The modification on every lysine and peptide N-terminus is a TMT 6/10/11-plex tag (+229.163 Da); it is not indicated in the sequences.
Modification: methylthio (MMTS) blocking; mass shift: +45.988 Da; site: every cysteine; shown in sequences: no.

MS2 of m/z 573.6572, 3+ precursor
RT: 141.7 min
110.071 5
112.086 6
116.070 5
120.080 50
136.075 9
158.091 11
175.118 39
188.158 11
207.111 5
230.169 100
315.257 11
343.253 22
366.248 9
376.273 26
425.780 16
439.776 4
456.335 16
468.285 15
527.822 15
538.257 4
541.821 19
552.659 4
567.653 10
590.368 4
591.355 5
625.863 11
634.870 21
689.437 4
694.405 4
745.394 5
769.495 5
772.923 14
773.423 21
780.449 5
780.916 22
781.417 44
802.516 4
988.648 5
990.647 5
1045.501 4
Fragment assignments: 175.118 -> y1+, 538.257 -> y4+, 1045.501 -> y9+, 439.776 -> b4++, 468.285 -> b5++, 541.821 -> b6++, 591.355 -> b7++, 634.870 -> b8++, 772.923 -> b10++, 158.091 -> y1-NH3+, 625.863 -> b8-H2O++, 567.653 -> parent-H2O+++, 112.086 -> immonium R-NH3, 120.080 -> immonium F, 230.169 -> intact tag, 773.423 -> b10++ iso1
Assignment: SKGFGFVSFER
Probability correct: 99%
Modifications: only the fixed ones
Chemical formula: C75[13C]8H125N17[15N]2O20
Monoisotopic mass: 1717.9557 Da
Precursor mass error: -3.5 ppm
Share of listed intensity explained: 56%
Bond coverage: 7 of 10
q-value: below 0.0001
Observed mass: 1717.950 Da

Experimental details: Species listed for the study: Mus musculus and Rattus norvegicus. The study asks how soluble guanylyl cyclase (GC1) alpha subunit transfers nitrosothiols to other proteins (transnitrosation) under oxidative stress, including to oxidized thioredoxin 1 and RhoA. Cysteine S-nitrosation targets were identified by TMT-labelled quantitative proteomics with biotin-switch enrichment of modified peptides. Digestion enzyme: trypsin. The instrument was Q Exactive HF.